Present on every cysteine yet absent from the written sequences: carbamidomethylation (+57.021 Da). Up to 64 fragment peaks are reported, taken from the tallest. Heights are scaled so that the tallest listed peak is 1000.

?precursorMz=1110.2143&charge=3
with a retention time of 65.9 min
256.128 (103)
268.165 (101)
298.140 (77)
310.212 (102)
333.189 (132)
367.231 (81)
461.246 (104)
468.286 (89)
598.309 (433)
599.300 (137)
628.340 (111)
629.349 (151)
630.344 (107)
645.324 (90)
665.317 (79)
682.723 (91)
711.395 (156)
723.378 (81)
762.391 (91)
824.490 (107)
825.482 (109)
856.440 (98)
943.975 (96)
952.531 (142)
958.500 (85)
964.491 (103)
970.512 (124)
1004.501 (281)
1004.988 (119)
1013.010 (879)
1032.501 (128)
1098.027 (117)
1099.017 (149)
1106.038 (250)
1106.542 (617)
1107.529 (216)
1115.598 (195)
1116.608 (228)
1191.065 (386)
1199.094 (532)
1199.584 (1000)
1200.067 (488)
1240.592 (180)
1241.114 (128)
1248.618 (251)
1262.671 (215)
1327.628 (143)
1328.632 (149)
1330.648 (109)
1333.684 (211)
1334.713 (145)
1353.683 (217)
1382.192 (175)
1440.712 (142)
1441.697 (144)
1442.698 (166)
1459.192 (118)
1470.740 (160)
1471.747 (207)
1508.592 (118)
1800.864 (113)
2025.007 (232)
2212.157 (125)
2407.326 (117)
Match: VDYSTGPIVWGEPGTNGQHAFYQLIHQGTR (99%)
Modifications: none
Molecular formula: C150H218N42O45
Precursor error: +4.5 ppm
Explained intensity: 52%
Bonds covered: 16 of 29
Observed mass: 3327.621 Da
Residues whose order the peaks leave open: V1-T5, P7-I8, G11-E12, G14-Q18, Q23-L24, G28-R30
Marked peaks: 1013.01 is y18++; 1106.54 is y20++ M+1; 1199.09 is y21++; 598.31 is y5; 1004.50 is y18-NH3++; 1248.62 is y22++; 1106.04 is y20++; 2025.01 is y18; 1116.61 is y9 M+1; 1353.68 is y24++; 1107.53 is b21++; 1262.67 is y10; 1333.68 is y11; 1471.75 is y12 M+1; 1115.60 is y9; 1382.19 is y25++; 1470.74 is y12; 711.40 is y6; 1099.02 is b21-NH3++; 952.53 is y8; 333.19 is y3; 461.25 is y4; 256.13 is TGP internal; 964.49 is y17++; 310.21 is PIV internal; 268.17 is GPI internal

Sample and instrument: Proteins were digested with trypsin. Fragmentation = HCD.